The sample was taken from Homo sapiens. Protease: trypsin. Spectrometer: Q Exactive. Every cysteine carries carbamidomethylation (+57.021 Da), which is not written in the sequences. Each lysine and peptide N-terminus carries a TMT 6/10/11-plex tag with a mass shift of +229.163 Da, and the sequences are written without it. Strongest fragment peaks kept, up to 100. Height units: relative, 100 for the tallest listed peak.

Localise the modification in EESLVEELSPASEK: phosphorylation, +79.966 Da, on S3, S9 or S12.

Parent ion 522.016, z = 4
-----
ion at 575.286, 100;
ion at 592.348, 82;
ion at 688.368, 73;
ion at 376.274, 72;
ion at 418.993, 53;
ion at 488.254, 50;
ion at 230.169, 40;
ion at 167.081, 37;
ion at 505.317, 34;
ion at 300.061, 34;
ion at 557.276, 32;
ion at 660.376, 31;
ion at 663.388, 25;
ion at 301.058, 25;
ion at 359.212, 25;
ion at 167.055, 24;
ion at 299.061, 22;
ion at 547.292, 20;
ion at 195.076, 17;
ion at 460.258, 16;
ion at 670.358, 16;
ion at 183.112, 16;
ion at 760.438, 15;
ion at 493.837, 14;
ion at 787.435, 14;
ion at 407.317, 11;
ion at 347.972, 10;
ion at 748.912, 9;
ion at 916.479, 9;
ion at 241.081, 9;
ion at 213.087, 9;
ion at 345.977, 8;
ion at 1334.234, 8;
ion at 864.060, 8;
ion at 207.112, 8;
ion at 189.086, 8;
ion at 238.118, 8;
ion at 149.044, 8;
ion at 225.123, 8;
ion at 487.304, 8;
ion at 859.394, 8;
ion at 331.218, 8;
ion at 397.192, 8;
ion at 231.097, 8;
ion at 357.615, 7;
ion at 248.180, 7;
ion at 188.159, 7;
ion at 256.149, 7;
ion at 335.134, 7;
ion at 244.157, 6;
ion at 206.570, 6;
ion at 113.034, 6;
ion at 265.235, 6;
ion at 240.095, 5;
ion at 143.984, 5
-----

S9 accounts for y(3) at 592.348, y(4) at 663.388 and y(5) at 760.438, which S12 cannot do. Ion(s) b(3) at 575.286, b(4) at 688.368 and b(5) at 787.435: match for S9, no match for S3. The modified site is S9, giving EESLVEELS[+79.9663]PASEK.

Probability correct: 0.99
Assignments: b(3) = 575.286 | y(3) = 592.348 | b(4) = 688.368 | y(1) = 376.274 | b(2) = 488.254 | whole tag = 230.169 | y(2) = 505.317 | b(3)-H2O = 557.276 | a(4) = 660.376 | y(4) = 663.388 | b(1) = 359.212 | a(3) = 547.292 | a(2) = 460.258 | b(4)-H2O = 670.358 | y(5) = 760.438 | b(5) = 787.435 | b(6) = 916.479 | y(2)-H2O = 487.304 | a(1) = 331.218 | y(2)-H2O^2 = 244.157